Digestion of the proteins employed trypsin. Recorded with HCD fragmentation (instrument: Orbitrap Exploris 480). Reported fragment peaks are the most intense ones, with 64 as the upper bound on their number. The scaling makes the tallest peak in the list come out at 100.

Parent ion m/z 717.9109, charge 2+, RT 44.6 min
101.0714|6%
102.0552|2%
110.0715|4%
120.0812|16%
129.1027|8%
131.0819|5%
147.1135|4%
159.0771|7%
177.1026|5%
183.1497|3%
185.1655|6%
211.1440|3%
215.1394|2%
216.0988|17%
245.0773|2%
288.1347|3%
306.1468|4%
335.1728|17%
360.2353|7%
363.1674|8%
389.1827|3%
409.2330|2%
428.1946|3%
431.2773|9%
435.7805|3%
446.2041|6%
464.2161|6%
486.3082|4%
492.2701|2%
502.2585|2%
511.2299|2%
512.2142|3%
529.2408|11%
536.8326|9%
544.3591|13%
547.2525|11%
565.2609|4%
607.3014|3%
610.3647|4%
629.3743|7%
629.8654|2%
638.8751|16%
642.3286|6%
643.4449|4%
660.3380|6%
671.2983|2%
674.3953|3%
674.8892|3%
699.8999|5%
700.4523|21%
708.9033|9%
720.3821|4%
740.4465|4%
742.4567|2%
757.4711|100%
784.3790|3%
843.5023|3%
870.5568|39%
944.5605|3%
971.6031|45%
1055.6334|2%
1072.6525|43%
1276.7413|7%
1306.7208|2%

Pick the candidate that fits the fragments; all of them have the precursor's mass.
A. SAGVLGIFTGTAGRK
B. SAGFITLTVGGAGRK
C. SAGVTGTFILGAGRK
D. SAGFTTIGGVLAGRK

D, i.e. SAGFTTIGGVLAGRK.

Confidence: 99%
Matched peaks:
- imm. F, 120.0812
- y1-H2O, 129.1027
- a2, 131.0819
- y1, 147.1135
- b2, 159.0771
- int TI, 215.1394
- b3, 216.0988
- int GFT-H2O, 288.1347
- int GFT, 306.1468
- a4, 335.1728
- y3, 360.2353
- b4, 363.1674
- y4, 431.2773
- y9^2+, 435.7805
- b5-H2O, 446.2041
- b5, 464.2161
- y10^2+, 486.3082
- y11^2+, 536.8326
- y5, 544.3591
- b6-H2O, 547.2525
- b6, 565.2609
- y12^2+, 610.3647
- y13-H2O^2+, 629.8654
- y13^2+, 638.8751
- b7-H2O, 660.3380
- y14^2+, 674.3953
- y7, 700.4523
- precursor-H2O^2+, 708.9033
- y8-NH3, 740.4465
- y8, 757.4711
- y9, 870.5568
- y10, 971.6031
- y11-NH3, 1055.6334
- y11, 1072.6525
- y13, 1276.7413